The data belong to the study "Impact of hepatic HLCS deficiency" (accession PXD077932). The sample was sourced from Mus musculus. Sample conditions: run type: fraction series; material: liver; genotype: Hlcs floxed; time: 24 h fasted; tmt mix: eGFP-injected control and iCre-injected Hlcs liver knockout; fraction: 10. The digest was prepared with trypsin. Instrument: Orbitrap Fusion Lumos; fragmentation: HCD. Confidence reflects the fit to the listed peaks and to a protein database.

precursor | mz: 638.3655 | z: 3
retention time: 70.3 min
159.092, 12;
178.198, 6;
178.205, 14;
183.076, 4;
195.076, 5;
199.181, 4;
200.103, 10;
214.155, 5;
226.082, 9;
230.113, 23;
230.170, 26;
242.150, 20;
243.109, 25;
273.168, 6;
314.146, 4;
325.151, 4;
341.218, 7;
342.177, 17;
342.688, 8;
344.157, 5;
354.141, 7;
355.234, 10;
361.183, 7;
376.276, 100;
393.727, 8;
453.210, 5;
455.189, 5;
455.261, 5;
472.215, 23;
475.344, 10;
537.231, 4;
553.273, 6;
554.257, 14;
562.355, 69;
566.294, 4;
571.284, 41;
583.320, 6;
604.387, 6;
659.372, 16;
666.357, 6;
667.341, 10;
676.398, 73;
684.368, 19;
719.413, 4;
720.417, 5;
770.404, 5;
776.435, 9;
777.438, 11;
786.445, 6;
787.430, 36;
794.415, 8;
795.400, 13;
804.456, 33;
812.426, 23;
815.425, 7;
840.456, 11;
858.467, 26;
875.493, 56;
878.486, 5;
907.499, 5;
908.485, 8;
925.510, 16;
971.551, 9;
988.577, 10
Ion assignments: imm(W) (159.092); internal AQ (200.103); internal LQ-CO (214.155); b2 (230.113); tag ion (230.170); internal LQ (242.150); internal QN (243.109); y2-NH3(2+) (273.168); internal AQN (314.146); internal QVL (341.218); internal NQV (342.177); b3 (344.157); internal LQL (355.234); y1 (376.276); b4-NH3 (455.189); internal NQVL (455.261); b4 (472.215); b5-H2O (553.273); b5-NH3 (554.257); y2 (562.355); b5 (571.284); y3-NH3 (659.372); b6-H2O (666.357); b6-NH3 (667.341); y3 (676.398); b6 (684.368); y4-H2O (786.445); y4-NH3 (787.430); b7-H2O (794.415); b7-NH3 (795.400); y4 (804.456); b7 (812.426); y5-NH3 (858.467); y5 (875.493); b8-H2O (907.499); b8-NH3 (908.485); b8 (925.510); y6-NH3 (971.551); y6 (988.577)
Candidate: TQNQVLQLIAQNWK[+229.1629], very strong
Mods: a TMT 6/10/11-plex tag on K14
Precursor mass error: +0.7 ppm
Share of listed intensity explained: 83%
Protein match: C-type lectin domain family 4 member F (Clec4f, P70194)
Position in protein: 404-417
Species: Mus musculus